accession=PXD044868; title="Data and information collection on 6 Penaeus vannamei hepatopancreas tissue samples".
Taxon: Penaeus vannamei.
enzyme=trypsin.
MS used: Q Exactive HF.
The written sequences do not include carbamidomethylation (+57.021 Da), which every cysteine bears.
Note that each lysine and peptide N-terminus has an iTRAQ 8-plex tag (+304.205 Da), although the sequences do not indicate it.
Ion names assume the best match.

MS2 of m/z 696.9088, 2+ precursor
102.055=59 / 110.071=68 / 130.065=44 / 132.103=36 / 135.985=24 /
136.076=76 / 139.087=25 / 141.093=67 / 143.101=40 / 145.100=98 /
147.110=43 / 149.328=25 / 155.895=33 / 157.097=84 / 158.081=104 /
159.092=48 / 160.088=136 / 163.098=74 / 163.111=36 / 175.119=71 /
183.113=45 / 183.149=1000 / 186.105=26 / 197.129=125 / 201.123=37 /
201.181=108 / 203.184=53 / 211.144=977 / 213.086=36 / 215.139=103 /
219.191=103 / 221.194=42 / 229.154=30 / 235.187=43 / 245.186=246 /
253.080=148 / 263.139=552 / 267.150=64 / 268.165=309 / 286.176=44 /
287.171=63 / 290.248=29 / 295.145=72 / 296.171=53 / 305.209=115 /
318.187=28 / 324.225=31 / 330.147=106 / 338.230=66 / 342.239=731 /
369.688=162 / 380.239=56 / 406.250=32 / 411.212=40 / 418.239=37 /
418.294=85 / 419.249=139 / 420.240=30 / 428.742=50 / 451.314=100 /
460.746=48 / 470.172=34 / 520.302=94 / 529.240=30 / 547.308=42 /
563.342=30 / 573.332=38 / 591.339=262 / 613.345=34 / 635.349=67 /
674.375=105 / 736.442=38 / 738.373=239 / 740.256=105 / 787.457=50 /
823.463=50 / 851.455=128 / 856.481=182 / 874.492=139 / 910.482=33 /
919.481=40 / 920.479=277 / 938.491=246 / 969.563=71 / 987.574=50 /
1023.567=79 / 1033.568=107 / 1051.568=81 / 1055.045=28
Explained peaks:
- y1 +L, 132.10
- y2 +L, 245.19
- y3 +P, 342.24
- b1 +N, 419.25
- b2 +T, 520.30
- b3 +A, 591.34
- b4 +M[Oxidation], 738.37
- b5 +I, 851.46
- b6 +S, 938.49
- b7 +I, 1051.57
- y3-H2O, 324.23
- b3-H2O, 573.33
- b4-CH4SO, 674.38
- b5-CH4SO, 787.46
- b6-CH4SO, 874.49
- b6-H2O, 920.48
- b7-CH4SO, 987.57
- b7-H2O, 1033.57
- a3, 563.34
- a5, 823.46
- intact tag, 305.21
Likeliest peptide: NTAM[Oxidation]ISIPLL
ID confidence: 99%
Monoisotopic mass: 1391.8001 Da
Error: +2.1 ppm
Matched intensity: 32%
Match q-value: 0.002
Neutral mass: 1391.803 Da
Order taken from the database: none